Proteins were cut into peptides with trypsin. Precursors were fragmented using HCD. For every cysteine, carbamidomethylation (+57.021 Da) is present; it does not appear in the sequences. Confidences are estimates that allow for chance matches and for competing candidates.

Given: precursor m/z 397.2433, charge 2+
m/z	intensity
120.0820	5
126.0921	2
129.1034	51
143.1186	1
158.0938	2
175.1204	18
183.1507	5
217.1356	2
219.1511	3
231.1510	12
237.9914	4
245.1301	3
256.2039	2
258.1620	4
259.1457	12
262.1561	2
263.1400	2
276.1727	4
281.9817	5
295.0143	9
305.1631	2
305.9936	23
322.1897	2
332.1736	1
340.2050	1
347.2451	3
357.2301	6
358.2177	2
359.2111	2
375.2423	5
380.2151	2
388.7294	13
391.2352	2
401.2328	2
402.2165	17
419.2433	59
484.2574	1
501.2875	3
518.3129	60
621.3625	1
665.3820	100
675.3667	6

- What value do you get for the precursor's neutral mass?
  It is 792.472 Da, since (m/z − 1.00728) × 2 gives that value.

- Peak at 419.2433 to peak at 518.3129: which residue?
  Observed 99.0696, residue mass 99.0684, matched to valine (V).

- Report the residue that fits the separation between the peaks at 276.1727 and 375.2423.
  Observed difference: 99.0696. Matching residue: valine (V). Residue mass: 99.0684.

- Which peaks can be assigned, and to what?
  y(5): 665.38
y(4): 518.31
y(3): 419.24
y(1): 175.12
y(3)-NH3: 402.22
p-NH3(2+): 388.73
b(2)-NH3: 259.15
b(3)-H2O: 357.23
Imm-F: 120.08
b(3): 375.24
b(2): 276.17
b(2)-H2O: 258.16
internal-PF: 245.13
y(4)-NH3: 501.29
a(3): 347.25
internal-PF-CO: 217.14
y(2)-NH3: 305.16
b(3)-NH3: 358.22
y(1)-NH3: 158.09
y(3)-H2O: 401.23
y(2): 322.19

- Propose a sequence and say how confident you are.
  KFVPFR, 99%

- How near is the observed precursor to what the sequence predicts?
  Against the calculated m/z of 397.2396, the error is +9.3 ppm.